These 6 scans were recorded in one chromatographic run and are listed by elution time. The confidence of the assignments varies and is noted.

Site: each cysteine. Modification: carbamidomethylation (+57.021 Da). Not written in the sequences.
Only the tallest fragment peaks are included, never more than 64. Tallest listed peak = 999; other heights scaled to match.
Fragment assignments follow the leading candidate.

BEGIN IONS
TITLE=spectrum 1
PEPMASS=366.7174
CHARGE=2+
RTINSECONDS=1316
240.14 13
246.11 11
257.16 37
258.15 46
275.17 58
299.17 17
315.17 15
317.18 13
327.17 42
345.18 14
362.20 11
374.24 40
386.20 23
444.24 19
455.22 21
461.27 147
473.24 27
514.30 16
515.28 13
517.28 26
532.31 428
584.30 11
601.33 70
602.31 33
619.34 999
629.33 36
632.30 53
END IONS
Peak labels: [(275.17, "y2 +QK"), (374.24, "y3 +V"), (461.27, "y4 +S"), (532.31, "y5 +A"), (619.34, "y6 +S"), (257.16, "y2-18"), (258.15, "y2-17"), (444.24, "y4-17"), (514.30, "y5-18"), (515.28, "y5-17"), (601.33, "y6-18"), (602.31, "y6-17"), (246.11, "int(SAS)"), (315.17, "int(SVQ)"), (345.18, "int(SASV)"), (386.20, "int(ASVQ)")]
Proposed sequence: LSASVQK [98%]

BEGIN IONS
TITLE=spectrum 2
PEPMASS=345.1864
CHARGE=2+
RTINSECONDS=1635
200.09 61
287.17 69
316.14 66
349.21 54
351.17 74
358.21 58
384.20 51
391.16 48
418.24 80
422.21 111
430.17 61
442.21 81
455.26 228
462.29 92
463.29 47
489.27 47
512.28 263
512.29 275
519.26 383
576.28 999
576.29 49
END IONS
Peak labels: [(351.17, "y3 +M(ox)GK"), (422.21, "y4 +A"), (519.26, "y5 +P"), (576.28, "y6 +G"), (287.17, "y3-64"), (358.21, "y4-64"), (455.26, "y5-64"), (316.14, "int(PAM(ox))")]
Proposed sequence: IGPAM(ox)GK [80%] or none of these [20%]

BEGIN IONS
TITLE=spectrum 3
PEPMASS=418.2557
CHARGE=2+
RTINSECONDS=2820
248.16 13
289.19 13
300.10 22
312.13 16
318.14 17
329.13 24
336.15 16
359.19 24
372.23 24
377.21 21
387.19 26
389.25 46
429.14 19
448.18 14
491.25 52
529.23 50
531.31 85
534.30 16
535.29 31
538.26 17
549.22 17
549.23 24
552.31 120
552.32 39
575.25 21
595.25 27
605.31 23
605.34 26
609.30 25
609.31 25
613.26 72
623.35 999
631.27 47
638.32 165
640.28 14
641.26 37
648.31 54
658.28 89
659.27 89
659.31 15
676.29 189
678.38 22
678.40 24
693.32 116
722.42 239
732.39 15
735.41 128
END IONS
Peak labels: [(389.25, "y3 +TIR"), (552.31, "y4 +Y"), (623.35, "y5 +A"), (722.42, "y6 +V"), (372.23, "y3-17"), (534.30, "y4-18"), (535.29, "y4-17"), (605.34, "y5-18"), (318.14, "int(AYT-18)"), (336.15, "int(AYT)")]
Proposed sequence: LVAYTIR [90%]

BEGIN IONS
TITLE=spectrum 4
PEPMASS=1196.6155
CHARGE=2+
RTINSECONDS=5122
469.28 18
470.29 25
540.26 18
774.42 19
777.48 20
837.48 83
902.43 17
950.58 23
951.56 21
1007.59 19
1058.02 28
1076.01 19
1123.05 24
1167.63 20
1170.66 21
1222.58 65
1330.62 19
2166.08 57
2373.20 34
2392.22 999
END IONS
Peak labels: [(1222.58, "y11"), (2166.08, "y20"), (469.28, "b4"), (837.48, "b8"), (950.58, "b9 +L"), (1007.59, "b10 +G"), (1170.66, "b11 +Y")]
Proposed sequence: ILNQPSALLGYPADEQSFIGMK [90%]

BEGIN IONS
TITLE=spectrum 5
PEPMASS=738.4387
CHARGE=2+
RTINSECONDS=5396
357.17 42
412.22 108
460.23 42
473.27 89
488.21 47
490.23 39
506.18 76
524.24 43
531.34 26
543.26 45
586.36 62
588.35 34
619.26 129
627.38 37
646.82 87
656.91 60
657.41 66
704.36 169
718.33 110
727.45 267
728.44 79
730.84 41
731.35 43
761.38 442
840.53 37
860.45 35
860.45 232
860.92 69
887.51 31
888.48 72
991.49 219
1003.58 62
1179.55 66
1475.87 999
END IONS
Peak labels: [(531.34, "y5"), (727.45, "y7 +PV"), (840.53, "y8 +L"), (1003.58, "y9 +Y"), (656.91, "y12^2+ +PLV"), (473.27, "b4"), (1475.87, "precursor"), (657.41, "y12^2+ iso1")]
Proposed sequence: YPLVYLPVAATLR [80%] or none of these [20%]

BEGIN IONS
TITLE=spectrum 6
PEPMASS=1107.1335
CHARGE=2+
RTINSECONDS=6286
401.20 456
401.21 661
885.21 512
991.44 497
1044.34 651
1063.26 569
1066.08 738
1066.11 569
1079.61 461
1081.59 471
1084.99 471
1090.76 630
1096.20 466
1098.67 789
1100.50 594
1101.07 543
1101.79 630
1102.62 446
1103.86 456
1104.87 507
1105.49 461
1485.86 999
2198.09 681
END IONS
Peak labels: no assignments
Proposed sequence: no reliable match

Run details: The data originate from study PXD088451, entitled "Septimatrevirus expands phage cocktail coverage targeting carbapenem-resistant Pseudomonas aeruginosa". The protease here was trypsin. Recorded on timsTOF HT.